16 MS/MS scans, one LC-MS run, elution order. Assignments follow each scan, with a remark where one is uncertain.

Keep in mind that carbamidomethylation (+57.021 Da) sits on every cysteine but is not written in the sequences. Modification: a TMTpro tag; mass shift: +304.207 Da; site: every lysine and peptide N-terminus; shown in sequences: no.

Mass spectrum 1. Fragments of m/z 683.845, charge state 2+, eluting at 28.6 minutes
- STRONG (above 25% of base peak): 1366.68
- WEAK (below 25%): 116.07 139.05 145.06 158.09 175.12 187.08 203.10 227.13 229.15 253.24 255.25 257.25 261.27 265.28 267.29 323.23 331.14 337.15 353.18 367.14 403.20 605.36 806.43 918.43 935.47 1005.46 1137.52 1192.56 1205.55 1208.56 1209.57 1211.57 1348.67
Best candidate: GSGVSGGEEGAR [90%]
Ions assigned:
- parent, 1366.68
- y1-NH3, 158.09
- y1, 175.12
- b8, 935.47
- y11, 1005.46
- b4, 605.36
- b11, 1192.56
- b7, 806.43
- y10, 918.43

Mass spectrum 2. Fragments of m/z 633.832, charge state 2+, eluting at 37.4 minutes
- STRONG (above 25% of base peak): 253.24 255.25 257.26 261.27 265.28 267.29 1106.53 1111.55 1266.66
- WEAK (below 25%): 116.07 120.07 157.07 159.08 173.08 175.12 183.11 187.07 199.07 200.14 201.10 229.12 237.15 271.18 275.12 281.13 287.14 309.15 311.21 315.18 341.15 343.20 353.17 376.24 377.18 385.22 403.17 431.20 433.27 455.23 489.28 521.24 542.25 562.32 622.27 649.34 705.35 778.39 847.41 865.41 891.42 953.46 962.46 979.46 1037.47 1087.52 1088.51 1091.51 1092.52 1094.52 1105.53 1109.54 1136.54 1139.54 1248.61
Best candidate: AGESESNLR [90%]
Ions assigned:
- parent, 1266.66
- y1, 175.12
- y6, 705.35
- y8, 891.42
- b3, 562.32
- b5, 778.39
- y4, 489.28
- b2, 433.27
- b7, 979.46
- b6, 865.41
- y3-NH3, 385.22
- b4, 649.34
- b6-H2O, 847.41

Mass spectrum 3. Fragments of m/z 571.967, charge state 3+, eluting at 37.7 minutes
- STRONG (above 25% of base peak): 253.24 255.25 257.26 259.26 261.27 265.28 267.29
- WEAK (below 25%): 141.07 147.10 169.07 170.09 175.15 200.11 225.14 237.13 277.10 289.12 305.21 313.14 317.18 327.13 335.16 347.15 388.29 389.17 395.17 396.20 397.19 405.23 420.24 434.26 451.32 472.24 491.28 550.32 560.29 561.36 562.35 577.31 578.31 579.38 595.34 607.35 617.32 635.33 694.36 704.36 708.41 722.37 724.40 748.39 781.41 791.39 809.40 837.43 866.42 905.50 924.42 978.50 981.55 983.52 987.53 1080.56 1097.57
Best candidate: no reliable match

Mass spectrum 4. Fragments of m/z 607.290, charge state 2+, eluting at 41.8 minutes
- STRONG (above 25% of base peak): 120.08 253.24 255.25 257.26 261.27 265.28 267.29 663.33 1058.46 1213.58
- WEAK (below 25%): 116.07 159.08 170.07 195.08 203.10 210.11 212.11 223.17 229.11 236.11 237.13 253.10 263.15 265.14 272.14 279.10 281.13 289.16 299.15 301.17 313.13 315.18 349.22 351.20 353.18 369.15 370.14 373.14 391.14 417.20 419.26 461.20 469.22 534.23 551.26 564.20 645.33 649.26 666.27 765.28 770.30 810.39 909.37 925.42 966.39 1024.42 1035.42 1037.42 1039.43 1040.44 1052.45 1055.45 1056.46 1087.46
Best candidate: GGEDFDNR [70%]
Ions assigned:
- imm. F, 120.08
- b4, 663.33
- y4, 551.26
- y2, 289.16
- b6, 925.42
- y2-NH3, 272.14
- y5-NH3, 649.26
- b5, 810.39
- b2, 419.26
- y5, 666.27
- y4-NH3, 534.23

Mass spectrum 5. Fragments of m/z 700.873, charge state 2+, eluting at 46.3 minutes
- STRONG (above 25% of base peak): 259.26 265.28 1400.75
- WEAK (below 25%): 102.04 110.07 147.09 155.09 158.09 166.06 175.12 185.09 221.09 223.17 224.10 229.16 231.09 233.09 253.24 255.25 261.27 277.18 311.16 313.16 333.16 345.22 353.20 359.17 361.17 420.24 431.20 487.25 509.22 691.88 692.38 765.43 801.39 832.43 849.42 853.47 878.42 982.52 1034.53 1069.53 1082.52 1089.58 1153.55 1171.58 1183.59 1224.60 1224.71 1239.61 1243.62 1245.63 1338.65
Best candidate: DESGPSIVHR [50%]
Ions assigned:
- parent, 1400.75
- imm. H, 110.07
- y1, 175.12
- b1, 420.24
- parent-H2O 2+, 691.88
- y1-NH3, 158.09
- y7, 765.43
- b8, 1089.58

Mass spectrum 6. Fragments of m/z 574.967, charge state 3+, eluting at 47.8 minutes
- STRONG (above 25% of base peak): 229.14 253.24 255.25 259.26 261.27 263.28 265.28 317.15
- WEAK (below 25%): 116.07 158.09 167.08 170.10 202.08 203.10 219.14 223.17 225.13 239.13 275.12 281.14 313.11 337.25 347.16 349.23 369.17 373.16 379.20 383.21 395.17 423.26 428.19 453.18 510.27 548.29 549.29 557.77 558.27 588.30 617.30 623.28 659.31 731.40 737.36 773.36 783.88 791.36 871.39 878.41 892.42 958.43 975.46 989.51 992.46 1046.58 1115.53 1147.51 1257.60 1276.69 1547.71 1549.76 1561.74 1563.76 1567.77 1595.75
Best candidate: TGERPSNEEIMR [75%]
Ions assigned:
- y8, 975.46
- y1-NH3, 158.09
- y7, 878.41
- y6-H2O, 773.36
- y6, 791.36
- b8 2+, 588.30
- y8-NH3, 958.43
- b4-NH3, 731.40
- y11 2+, 659.31
- y4, 548.29
- y9-NH3 2+, 557.77

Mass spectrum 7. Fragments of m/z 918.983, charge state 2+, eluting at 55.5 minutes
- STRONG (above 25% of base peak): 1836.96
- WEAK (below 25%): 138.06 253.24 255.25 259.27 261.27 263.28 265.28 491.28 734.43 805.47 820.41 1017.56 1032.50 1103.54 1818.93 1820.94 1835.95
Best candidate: ADSQNPDAPEGK [90%]
Species: Cricetulus griseus
Ions assigned:
- parent, 1836.96
- y4, 734.43
- y5, 805.47
- y7, 1017.56
- b5, 820.41
- b7, 1032.50
- b8, 1103.54
- b2, 491.28

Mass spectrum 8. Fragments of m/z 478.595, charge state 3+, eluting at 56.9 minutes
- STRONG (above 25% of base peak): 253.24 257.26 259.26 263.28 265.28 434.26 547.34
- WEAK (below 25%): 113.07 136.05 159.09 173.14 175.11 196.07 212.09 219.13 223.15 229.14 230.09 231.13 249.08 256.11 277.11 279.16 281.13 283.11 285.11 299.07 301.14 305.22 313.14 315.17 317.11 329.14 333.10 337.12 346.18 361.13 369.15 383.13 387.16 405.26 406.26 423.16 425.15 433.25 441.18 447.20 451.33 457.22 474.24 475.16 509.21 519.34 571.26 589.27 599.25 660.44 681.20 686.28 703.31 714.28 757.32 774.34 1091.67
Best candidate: EIIANDQGNR [99%]
Ions assigned:
- b1, 434.26
- b2, 547.34
- a1, 406.26
- a2, 519.34
- y4, 474.24
- y6, 703.31
- y7, 774.34
- y5, 589.27
- y7-NH3, 757.32
- y4-NH3, 457.22
- y6-NH3, 686.28
- y3, 346.18
- cleaved tag, 305.22
- y5-H2O, 571.26

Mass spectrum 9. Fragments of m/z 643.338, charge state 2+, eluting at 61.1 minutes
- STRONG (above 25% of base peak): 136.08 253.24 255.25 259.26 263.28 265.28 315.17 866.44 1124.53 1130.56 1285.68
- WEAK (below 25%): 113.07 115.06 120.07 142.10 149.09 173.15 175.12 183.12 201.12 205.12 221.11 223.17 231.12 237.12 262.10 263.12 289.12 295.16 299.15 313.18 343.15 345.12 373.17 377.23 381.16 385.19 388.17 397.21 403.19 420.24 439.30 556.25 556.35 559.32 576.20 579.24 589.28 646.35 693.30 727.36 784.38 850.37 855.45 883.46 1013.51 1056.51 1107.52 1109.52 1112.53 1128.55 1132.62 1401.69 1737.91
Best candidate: DGYSGVEVR [70%]
Ions assigned:
- parent, 1285.68
- imm. Y, 136.08
- y8, 866.44
- y6-NH3 2+, 315.17
- b5, 784.38
- b4, 727.36
- y5, 559.32
- b6, 883.46
- a6, 855.45
- b1, 420.24
- y6, 646.35

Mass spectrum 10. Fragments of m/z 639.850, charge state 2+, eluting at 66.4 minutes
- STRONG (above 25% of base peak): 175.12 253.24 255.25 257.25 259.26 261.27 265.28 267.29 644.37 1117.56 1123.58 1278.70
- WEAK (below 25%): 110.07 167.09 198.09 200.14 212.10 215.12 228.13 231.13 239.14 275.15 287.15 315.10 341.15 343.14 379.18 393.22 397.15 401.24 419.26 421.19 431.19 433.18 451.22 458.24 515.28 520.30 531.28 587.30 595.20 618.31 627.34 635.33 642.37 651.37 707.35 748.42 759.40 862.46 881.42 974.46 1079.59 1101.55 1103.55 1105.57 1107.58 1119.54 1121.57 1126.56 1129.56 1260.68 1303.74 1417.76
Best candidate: NTDLNLER [85%]
Ions assigned:
- parent, 1278.70
- y5, 644.37
- y1, 175.12
- b3, 635.33
- y4, 531.28
- b1, 419.26
- b5, 862.46
- b4, 748.42
- b2, 520.30
- y6, 759.40
- b3-NH3, 618.31
- y5-NH3, 627.34

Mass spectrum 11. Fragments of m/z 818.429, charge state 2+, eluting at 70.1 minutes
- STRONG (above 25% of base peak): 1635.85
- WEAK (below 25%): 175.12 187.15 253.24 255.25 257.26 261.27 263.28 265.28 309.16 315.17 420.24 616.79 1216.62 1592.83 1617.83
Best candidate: DPGSEETQTLVR [60%]
Ions assigned:
- parent, 1635.85
- b1, 420.24
- y11, 1216.62
- y1, 175.12

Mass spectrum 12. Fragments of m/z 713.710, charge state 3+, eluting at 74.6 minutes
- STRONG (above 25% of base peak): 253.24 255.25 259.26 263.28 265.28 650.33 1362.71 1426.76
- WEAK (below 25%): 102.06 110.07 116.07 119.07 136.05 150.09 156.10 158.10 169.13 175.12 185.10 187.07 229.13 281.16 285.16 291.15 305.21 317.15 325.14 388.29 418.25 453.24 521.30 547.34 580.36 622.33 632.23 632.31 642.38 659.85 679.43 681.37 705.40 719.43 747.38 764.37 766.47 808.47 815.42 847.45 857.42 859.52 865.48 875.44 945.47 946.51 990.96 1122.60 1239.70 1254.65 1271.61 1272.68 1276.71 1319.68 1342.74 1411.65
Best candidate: ESEPQAAADAGEVKE [90%]
Ions assigned:
- b3, 650.33
- b5, 875.44
- y3, 679.43
- a5, 847.45
- a3, 622.33
- y2, 580.36
- b5-H2O, 857.42
- b4, 747.38
- b3-H2O, 632.31
- y4, 808.47
- y5, 865.48
- cleaved tag, 305.21
- y8, 1122.60

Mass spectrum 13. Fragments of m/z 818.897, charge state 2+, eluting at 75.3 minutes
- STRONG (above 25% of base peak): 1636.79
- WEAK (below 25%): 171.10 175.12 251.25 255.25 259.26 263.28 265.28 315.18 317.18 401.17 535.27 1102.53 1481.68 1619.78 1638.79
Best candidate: DDPTVNWSNER [60%]
Ions assigned:
- parent, 1636.79
- y1, 175.12
- y9, 1102.53
- b2, 535.27
- y3-NH3, 401.17

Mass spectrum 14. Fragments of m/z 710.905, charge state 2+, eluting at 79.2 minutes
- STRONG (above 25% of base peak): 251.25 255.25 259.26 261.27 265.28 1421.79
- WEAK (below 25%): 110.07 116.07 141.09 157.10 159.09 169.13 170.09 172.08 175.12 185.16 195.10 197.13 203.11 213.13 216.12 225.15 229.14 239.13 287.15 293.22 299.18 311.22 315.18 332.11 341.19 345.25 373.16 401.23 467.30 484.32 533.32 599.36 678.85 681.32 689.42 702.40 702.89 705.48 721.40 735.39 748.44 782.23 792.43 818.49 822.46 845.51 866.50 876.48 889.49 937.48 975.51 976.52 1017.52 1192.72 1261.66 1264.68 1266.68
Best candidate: VTTTDDPVIR [65%]
Ions assigned:
- y4, 484.32
- y1, 175.12
- b6, 937.48
- y5, 599.36
- b5, 822.46
- y4-NH3, 467.30
- y9, 1017.52
- b4-H2O, 689.42

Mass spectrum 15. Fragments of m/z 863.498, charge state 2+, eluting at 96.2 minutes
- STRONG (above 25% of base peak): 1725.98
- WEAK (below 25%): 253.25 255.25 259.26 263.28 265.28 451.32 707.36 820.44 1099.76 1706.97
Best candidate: SDAELQEVVK [85%]
Ions assigned:
- parent, 1725.98
- b5, 820.44
- b4, 707.36
- y1, 451.32

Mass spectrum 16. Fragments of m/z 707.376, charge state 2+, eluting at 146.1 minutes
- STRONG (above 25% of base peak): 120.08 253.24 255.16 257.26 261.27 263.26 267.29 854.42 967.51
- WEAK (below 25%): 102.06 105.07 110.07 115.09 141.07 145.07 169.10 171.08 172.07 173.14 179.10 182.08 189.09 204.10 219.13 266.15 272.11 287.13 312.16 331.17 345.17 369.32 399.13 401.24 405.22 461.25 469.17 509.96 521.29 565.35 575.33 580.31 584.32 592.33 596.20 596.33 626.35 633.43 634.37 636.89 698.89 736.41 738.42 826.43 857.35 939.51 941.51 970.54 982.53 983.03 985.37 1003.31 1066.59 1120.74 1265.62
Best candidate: GTEDFIVESL [95%]
Ions assigned:
- b5, 854.42
- imm. F, 120.08
- b6, 967.51
- a5, 826.43
- a6, 939.51
- imm. E, 102.06
- b7, 1066.59
- b3, 592.33
- y2, 219.13

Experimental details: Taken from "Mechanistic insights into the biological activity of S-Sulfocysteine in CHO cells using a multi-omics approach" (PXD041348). The sample was sourced from Cricetulus griseus. The study examines how S-sulfocysteine, a cysteine derivative used in feeds, is taken up and metabolized by antibody-producing CHO-K1 GS cells during a fed-batch process. Cells fed cysteine or S-sulfocysteine were sampled over culture days for metabolomics and TMT-based proteomics. These runs are high-pH fractions of one TMT-multiplexed day-10 proteome sample. The sample: run type: fraction series; strain: CHO-K1 GS; material: cells; extract: tryptic peptides, high pH reversed-phase fraction; fraction: fraction 1. Peptides were produced with trypsin as the protease. Instrument for these spectra: timsTOF Pro.